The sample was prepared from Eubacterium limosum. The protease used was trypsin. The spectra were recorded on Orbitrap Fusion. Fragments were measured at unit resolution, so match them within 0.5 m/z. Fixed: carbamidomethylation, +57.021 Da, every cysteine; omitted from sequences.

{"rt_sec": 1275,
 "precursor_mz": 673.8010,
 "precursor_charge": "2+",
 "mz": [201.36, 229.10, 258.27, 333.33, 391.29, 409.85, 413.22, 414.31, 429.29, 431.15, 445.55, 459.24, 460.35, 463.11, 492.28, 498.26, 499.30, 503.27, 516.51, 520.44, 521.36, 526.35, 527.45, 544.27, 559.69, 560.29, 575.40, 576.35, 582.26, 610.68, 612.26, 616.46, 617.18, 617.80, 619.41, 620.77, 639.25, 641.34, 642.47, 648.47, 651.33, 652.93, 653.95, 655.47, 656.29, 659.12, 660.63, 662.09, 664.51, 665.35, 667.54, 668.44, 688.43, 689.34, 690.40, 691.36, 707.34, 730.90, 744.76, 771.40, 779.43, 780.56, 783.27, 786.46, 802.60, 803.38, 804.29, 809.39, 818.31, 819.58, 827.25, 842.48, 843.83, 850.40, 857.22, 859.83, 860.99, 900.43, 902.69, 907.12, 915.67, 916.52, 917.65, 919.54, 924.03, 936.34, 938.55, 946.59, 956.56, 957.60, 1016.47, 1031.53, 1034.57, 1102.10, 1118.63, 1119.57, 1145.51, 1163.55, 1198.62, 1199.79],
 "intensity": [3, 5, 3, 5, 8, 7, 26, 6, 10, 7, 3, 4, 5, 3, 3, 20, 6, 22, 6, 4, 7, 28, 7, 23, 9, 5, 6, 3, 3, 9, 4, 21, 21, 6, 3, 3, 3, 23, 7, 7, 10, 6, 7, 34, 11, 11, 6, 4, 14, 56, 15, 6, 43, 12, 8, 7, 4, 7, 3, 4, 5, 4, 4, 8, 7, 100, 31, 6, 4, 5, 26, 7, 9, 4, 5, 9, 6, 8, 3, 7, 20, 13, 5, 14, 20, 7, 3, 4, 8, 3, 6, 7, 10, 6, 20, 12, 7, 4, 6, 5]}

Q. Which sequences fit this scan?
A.
* EVSDIDPAEDEK (prob. 99%)

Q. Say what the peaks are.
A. 229.10: b2, 258.27: y2-H2O, 391.29: y3, 413.22: b4-H2O, 414.31: b4-H2O isotope, 431.15: b4, 503.27: y4-NH3, 520.44: y4, 526.35: b5-H2O, 527.45: b5-H2O isotope, 544.27: b5, 559.69: y10++, 641.34: b6-H2O, 642.47: b6-H2O isotope, 659.12: b6, 688.43: y6, 689.34: y6 isotope, 803.38: y7, 804.29: y7 isotope, 809.39: b8-H2O, 827.25: b8, 938.55: b9-H2O, 956.56: b9, 957.60: b9 isotope, 1031.53: y9, 1118.63: y10, 1119.57: y10 isotope

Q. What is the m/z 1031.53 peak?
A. The peak at m/z 1031.53 belongs to y9, i.e. the last 9 residues (DIDPAEDEK), charge 1+.